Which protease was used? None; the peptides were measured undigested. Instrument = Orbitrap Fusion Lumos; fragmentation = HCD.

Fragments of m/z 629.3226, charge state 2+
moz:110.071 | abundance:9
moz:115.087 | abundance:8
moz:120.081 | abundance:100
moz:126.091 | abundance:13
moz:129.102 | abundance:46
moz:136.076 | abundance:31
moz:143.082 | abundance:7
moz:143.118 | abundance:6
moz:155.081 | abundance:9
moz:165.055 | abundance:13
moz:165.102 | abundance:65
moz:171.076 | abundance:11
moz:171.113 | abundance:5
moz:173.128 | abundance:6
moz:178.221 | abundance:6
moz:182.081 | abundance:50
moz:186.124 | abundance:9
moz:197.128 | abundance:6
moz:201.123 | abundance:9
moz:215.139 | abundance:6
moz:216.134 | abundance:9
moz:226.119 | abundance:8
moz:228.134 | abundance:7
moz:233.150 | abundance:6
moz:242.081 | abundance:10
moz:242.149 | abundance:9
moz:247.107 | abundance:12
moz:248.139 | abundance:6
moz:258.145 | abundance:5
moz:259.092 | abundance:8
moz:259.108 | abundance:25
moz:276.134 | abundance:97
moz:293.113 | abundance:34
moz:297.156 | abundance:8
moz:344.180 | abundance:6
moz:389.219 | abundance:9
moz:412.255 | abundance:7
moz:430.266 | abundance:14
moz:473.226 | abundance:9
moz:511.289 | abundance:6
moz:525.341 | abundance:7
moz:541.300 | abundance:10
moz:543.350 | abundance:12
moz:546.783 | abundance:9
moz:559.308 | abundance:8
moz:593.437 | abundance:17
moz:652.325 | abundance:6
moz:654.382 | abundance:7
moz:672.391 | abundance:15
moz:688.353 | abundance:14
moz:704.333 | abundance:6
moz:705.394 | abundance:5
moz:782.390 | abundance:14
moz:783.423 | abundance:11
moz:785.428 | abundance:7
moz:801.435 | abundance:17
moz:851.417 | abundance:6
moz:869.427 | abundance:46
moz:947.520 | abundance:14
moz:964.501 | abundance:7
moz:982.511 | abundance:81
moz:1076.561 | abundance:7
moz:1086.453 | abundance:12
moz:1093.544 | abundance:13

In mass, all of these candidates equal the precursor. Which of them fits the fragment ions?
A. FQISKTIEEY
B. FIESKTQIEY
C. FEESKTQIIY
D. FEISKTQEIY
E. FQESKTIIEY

Candidate A: FQISKTIEEY. Matched b and y ions per candidate: 9 for A, 3 for B, 2 for C, 2 for D and 5 for E.

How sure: 99%
Annotated peaks: 120.081 [imm F], 136.076 [imm Y], 173.128 [int IS-CO], 182.081 [y1], 197.128 [int TI-H2O], 201.123 [int IS], 215.139 [int TI], 216.134 [int SK], 242.149 [int QI], 248.139 [a2], 259.092 [int EE], 259.108 [b2-NH3], 276.134 [b2], 293.113 [y2-H2O], 344.180 [int TIE], 389.219 [b3], 430.266 [int ISKT], 473.226 [int TIEE], 546.783 [y9-H2O^2], 705.394 [b6], 782.390 [y6], 851.417 [y7-H2O], 869.427 [y7], 947.520 [b8], 964.501 [y8-H2O], 982.511 [y8], 1076.561 [b9], 1093.544 [y9-NH3]